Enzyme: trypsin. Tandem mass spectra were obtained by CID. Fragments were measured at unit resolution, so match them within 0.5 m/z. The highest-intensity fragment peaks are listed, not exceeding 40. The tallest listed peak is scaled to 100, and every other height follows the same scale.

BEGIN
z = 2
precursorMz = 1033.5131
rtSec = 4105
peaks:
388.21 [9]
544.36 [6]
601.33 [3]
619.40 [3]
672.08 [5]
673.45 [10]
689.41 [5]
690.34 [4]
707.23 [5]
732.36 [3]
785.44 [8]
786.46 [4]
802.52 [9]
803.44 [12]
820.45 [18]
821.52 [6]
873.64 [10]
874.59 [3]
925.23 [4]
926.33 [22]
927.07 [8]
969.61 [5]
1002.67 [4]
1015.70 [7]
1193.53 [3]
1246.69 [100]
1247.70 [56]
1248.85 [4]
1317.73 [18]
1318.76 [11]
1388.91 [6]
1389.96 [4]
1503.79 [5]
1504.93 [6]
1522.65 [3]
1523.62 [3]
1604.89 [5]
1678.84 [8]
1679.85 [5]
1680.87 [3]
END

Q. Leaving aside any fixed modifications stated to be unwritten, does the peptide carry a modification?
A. No.

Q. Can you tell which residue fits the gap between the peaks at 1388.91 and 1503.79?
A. The observed gap, 114.88, agrees with the residue mass of aspartate (D), 115.03.

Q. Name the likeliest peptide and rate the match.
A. ISNFTDAAPFESIEGVNVR
Estimated confidence: almost certain, 99%

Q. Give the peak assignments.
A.
y3+: 388.21
y5+: 544.36
y6+: 673.45
b7-NH3+: 732.36
y7+: 786.46
b8-H2O+: 802.52
b8-NH3+: 803.44
b8+: 820.45
b8+ M+1: 821.52
y8+: 873.64
y8+ M+1: 874.59
y9+: 1002.67
b11+: 1193.53
y11+: 1246.69
y11+ M+1: 1247.70
y12+: 1317.73
y12+ M+1: 1318.76
y13+: 1388.91
y13+ M+1: 1389.96
y14+: 1503.79
b14+: 1522.65
b14+ M+1: 1523.62
y15+: 1604.89
b16+: 1678.84
b16+ M+1: 1679.85